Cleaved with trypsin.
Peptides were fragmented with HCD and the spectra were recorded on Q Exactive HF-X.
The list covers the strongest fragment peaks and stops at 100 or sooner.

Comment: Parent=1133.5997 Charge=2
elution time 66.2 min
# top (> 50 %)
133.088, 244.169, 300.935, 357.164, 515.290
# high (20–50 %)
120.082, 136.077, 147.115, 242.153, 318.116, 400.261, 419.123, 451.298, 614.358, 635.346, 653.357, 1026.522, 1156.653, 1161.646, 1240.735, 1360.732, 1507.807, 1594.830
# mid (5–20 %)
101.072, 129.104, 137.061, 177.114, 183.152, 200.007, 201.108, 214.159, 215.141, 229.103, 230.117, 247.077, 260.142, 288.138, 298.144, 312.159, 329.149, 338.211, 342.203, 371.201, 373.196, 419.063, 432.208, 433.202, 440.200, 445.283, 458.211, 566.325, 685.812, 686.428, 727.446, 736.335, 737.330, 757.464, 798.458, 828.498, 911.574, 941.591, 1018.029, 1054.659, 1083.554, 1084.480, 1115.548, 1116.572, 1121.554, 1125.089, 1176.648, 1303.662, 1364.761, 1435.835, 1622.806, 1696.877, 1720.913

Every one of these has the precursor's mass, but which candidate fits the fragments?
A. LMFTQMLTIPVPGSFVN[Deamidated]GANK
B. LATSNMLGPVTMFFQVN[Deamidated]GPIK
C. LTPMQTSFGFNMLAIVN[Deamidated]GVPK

(C)

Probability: 0.99
What each peak is: 101.07 Q immonium; 120.08 F immonium; 129.10 y1-H2O; 147.12 y1; 215.14 b2; 244.17 y2; 357.16 internal-PMQ; 400.26 y4; 458.21 internal-TPMQ; 515.29 y5; 614.36 y6; 727.45 y7; 911.57 y9; 1018.03 y19-NH3^2; 1026.52 y19^2; 1125.09 p-NH3^2; 1156.65 y11; 1360.73 y13; 1507.81 y14; 1594.83 y15